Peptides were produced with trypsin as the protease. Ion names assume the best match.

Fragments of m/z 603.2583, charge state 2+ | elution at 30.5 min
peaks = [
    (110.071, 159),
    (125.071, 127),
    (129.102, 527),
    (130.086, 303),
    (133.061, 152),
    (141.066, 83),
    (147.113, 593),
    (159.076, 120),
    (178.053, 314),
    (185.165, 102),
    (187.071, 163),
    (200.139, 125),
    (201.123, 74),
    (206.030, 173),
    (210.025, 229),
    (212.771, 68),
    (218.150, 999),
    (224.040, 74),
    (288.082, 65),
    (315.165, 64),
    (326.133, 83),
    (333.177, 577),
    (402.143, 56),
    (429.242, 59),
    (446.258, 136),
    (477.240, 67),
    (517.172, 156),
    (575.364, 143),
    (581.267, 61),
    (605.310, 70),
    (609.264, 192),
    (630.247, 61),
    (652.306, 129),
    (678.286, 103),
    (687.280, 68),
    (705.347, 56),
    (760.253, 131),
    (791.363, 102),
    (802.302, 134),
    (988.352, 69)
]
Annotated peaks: 218.150 is y(2), 147.113 is y(1), 333.177 is y(3), 129.102 is y(1)-H2O, 130.086 is y(1)-NH3, 609.264 is b(6), 187.071 is b(2), 110.071 is immonium H, 517.172 is int(DLHC(triox)), 446.258 is y(4), 760.253 is b(7), 200.139 is y(2)-H2O, 159.076 is a(2), 201.123 is y(2)-NH3, 988.352 is b(9), 288.082 is int(DGD), 315.165 is y(3)-H2O, 581.267 is a(6), 402.143 is int(LHC(triox))
Top hit: ADGDLHC(triox)LDAK
How sure: very likely, 90%
PTMs: trioxidation on C7 | Elemental formula: C47H76N14O21S | Theoretical neutral mass: 1204.5030 Da | Error: -0.8 ppm | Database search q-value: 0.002 | Measured neutral mass: 1204.502 Da | Stretches of unproven order: A1-D2, G3-H6